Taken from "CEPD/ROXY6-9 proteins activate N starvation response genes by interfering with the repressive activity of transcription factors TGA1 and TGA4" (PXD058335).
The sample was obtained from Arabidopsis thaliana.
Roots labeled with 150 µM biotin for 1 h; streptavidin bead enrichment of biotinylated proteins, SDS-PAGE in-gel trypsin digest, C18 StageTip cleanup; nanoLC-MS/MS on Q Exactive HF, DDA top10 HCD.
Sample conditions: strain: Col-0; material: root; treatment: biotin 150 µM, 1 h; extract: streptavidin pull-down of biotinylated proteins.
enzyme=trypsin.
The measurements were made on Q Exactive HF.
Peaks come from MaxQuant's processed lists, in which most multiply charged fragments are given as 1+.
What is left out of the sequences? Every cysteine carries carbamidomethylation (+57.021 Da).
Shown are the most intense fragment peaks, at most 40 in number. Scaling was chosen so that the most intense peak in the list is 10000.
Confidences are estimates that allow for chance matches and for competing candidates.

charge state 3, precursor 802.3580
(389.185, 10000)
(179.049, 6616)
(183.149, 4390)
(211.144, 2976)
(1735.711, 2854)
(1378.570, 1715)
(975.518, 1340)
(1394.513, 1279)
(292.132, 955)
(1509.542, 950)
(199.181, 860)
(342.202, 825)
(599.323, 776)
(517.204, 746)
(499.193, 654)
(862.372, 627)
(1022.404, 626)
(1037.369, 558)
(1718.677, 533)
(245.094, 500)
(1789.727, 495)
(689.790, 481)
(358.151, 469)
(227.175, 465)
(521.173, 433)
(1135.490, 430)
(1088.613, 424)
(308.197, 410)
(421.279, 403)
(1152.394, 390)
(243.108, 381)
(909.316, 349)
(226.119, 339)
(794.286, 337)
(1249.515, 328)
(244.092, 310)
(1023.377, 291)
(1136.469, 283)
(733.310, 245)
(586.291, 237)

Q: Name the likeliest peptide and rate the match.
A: {"IIDPM[Oxidation]M[Oxidation]ECLNEWNGAPIPIC": "almost certain, 99%"}

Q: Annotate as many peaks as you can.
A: [(179.049, "y1"), (183.149, "int(PI-28)"), (199.181, "a2"), (211.144, "int(PI)"), (226.119, "int(GAP)"), (227.175, "b2"), (243.108, "int(NGA)"), (244.092, "int(NE)"), (245.094, "int(PM[Oxidation])"), (292.132, "y2"), (308.197, "int(PIP)"), (342.202, "b3"), (358.151, "int(WNG)"), (389.185, "y3"), (421.279, "int(PIPI)"), (517.204, "int(ECLN)"), (521.173, "int(PM[Oxidation]M[Oxidation]E)"), (586.291, "b5"), (599.323, "y5"), (794.286, "int(PM[Oxidation]M[Oxidation]ECL)"), (862.372, "b7"), (1022.404, "b8"), (1135.490, "b9"), (1378.570, "b11"), (1718.677, "b14-17"), (1735.711, "b14"), (1789.727, "b15-17")]

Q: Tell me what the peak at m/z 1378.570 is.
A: Peak m/z 1378.570 -> b11: the first 11 residues (IIDPMMECLNE), charge 1+.

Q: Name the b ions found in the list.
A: b2, b3, b5, b7, b8, b9, b11 and b14.

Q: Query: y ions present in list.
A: y1, y2, y3 and y5.